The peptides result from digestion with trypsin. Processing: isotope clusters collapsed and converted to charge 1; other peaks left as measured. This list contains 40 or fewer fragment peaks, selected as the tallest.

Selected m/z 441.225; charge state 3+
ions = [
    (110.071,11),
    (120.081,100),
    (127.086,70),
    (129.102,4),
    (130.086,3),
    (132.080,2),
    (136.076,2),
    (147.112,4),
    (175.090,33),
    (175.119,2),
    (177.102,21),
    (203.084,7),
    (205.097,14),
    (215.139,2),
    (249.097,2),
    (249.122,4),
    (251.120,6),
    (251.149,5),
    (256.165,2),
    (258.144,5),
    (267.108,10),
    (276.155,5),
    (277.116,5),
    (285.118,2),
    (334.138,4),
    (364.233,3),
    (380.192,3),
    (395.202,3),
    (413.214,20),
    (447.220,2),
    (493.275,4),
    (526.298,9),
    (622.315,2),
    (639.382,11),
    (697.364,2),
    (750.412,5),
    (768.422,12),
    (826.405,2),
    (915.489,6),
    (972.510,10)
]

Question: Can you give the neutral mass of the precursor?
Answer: 1320.653 Da, the result of (m/z minus 1.00728) times 3.

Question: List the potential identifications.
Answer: AMFGFELLHEK
Reliability: 99%

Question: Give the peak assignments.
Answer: 147.112 [y(1)] | 276.155 [y(2)] | 413.214 [y(3)] | 526.298 [y(4)] | 639.382 [y(5)] | 768.422 [y(6)] | 915.489 [y(7)] | 972.510 [y(8)] | 203.084 [b(2)] | 129.102 [y(1)-H2O] | 130.086 [y(1)-NH3] | 258.144 [y(2)-H2O] | 395.202 [y(3)-H2O] | 750.412 [y(6)-H2O] | 175.090 [a(2)] | 177.102 [int FG-CO] | 205.097 [int FG] | 249.097 [int HE-H2O] | 249.122 [int FE-CO] | 251.149 [int LH] | 267.108 [int HE] | 277.116 [int FE] | 334.138 [int GFE] | 364.233 [int LLH] | 380.192 [int LHE] | 447.220 [int GFEL] | 493.275 [int ELLH] | 110.071 [Imm-H] | 120.081 [Imm-F]

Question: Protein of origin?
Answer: DNA polymerase alpha subunit B (SFRICE_002105, A0A2H1WZ21, Spodoptera frugiperda), residues 359 to 369 (shared; other genes: 2).

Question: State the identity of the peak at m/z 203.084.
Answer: The peak at m/z 203.084 is b(2): the first 2 residues (AM), charge 1+.

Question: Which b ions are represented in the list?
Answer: b2.